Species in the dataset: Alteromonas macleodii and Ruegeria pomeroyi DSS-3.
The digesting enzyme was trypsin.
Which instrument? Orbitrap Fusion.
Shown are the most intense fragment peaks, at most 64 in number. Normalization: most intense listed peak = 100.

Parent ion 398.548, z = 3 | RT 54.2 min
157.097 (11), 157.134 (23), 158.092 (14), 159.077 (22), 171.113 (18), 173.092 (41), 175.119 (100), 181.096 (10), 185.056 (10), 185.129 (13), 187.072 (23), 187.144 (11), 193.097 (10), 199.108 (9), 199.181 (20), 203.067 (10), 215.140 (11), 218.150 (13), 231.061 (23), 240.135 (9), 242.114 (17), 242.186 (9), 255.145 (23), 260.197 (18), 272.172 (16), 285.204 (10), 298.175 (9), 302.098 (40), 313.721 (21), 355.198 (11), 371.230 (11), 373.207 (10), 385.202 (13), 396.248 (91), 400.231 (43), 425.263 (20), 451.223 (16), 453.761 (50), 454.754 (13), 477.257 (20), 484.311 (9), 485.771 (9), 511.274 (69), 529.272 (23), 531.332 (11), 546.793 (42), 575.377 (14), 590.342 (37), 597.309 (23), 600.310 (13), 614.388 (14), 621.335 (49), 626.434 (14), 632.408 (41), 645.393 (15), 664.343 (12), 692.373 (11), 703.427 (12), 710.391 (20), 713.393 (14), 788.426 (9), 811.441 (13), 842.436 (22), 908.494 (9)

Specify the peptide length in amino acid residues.
The peptide has 11 residues.

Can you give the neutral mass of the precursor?
In daltons, 1192.622, from (m/z − 1.00728) × 3.

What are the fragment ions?
b2 157.097; y1-NH3 158.092; y1 175.119; y3 425.263; y8²⁺ 454.754; y5 597.309; y6 710.391; y7 811.441; y8 908.494

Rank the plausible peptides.
VGEPTLGDHLR
ID confidence: confident

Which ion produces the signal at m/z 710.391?
That peak, m/z 710.391, is y6: the last 6 residues (LGDHLR), charge 1+.